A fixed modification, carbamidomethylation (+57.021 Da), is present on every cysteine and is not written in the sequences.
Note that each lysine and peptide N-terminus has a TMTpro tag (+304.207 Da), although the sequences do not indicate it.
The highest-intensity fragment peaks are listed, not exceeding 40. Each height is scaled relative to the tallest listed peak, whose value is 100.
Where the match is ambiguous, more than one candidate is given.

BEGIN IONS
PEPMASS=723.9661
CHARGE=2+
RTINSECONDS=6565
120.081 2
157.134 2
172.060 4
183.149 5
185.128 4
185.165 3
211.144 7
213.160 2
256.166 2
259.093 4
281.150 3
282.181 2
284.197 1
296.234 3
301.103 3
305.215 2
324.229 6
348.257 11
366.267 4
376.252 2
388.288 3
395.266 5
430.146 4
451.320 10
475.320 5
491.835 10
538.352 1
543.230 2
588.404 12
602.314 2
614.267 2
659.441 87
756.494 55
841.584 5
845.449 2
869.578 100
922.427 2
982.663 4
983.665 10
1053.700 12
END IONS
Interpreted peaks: internal LA-28 = 157.134; internal PL-28 = 183.149; internal LA = 185.128; internal VL-28 = 185.165; internal PL = 211.144; internal VL = 213.160; y2 = 281.150; internal LAP = 282.181; internal VLA = 284.197; tag ion = 305.215; internal PLI = 324.229; a1 = 348.257; b1 = 376.252; internal LAPL = 395.266; b2 = 475.320; b3 = 588.404; b4 = 659.441; b5 = 756.494; a6 = 841.584; b6 = 869.578; b7 = 982.663; b8 = 1053.700
Sequences that fit: {"AVLAPLIALVY": 0.99}
Modifications: only the fixed ones
Formula: C65[13C]7H120N12[15N]2O16
Error: -0.4 ppm
Backbone bonds with an ion: 9 of 10
Neutral mass: 1445.918 Da
Peptide ends: one end was not made by the enzyme
Order taken from the database: V10-Y11

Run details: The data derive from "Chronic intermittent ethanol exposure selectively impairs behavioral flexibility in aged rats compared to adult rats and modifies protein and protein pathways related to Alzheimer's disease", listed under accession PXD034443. Material from Rattus norvegicus was analysed. Conditions of this sample: material: hippocampus; time: young adult (8 weeks old at start); tmt mix: ethanol gavage and water gavage rats; fraction: 5. Cleaved with trypsin. Analysis was carried out on Q Exactive HF.